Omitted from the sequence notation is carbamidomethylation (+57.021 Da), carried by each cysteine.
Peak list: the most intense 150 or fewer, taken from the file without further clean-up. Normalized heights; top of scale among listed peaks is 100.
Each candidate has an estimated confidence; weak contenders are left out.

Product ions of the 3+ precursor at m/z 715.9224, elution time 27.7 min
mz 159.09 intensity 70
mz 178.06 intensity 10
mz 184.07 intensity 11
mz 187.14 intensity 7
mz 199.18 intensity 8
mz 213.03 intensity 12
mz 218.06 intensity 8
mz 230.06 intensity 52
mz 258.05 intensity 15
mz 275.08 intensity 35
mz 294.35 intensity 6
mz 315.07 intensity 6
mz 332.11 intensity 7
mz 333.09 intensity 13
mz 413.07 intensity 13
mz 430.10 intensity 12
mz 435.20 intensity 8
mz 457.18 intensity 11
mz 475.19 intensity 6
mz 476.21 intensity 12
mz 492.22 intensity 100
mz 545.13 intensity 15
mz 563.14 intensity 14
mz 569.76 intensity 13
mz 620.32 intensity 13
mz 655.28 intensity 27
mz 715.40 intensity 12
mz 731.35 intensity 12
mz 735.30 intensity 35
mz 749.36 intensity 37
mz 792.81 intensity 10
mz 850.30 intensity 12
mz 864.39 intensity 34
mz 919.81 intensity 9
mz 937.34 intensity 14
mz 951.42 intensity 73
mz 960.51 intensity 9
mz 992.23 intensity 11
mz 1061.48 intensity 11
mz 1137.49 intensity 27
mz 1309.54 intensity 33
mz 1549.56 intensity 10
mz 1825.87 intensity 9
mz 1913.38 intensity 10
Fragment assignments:
435.20	y3
492.22	y4
620.32	y5
749.36	y6
864.39	y7
951.42	y8
476.21	y8++
1137.49	y9
1309.54	y11
655.28	y11++
735.30	y12++
792.81	y13++
275.08	b2
332.11	b3
475.19	y4-NH3
731.35	y6-H2O
258.05	b2-NH3
315.07	b3-NH3
430.10	b4-NH3
545.13	b5-NH3
992.23	b9-NH3
218.06	int CG
333.09	int DCG
159.09	immonium W
Interpretation: CNGDDDCGDWSDEKGCQK
Match probability: 0.99
Next best: none close
PTMs: only the fixed ones
Calculated mass: 2144.7470 Da
Cleavages seen: 12 of 17
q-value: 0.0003
Protein: Complement component C8 beta chain (c8b, A0A1S3R506)
Protein positions: 791-808
Order not fixed by the main ion series: C1-N2, G8-D9, C16-K18

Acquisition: Source organism: Salmo salar. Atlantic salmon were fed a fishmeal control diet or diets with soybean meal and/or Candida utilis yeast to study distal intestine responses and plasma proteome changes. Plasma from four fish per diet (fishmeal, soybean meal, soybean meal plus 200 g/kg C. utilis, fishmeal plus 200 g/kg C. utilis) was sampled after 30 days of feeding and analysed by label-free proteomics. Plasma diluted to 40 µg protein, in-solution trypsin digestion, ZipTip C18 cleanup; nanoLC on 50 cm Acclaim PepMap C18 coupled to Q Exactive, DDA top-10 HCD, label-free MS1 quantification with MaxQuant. The sample: material: blood plasma. The peptides result from digestion with trypsin. Analysis was carried out on Q Exactive.